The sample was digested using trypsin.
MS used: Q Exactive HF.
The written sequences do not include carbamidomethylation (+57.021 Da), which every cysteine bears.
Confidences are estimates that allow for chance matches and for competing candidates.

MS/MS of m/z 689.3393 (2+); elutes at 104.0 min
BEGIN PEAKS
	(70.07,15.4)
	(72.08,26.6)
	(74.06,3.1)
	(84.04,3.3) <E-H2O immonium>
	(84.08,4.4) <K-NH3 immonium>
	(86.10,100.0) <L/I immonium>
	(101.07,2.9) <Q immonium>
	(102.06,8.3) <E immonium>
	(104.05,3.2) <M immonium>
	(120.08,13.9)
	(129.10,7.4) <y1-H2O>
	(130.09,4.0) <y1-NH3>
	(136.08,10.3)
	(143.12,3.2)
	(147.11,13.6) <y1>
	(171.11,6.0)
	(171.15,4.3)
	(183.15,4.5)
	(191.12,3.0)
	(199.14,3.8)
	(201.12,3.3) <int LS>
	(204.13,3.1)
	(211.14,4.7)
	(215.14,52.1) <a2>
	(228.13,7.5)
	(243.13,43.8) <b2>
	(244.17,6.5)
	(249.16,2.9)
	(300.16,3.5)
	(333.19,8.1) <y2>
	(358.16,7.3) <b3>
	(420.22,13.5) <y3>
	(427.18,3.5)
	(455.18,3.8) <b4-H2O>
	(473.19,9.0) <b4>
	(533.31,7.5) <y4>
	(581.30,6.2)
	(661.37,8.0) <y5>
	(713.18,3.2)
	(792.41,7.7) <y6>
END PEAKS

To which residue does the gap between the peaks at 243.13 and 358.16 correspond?
Here the gap is 115.03, a match for aspartate (D) with its residue mass of 115.03.

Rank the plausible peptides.
1) LEDDLMQLSWK (confidence 99%)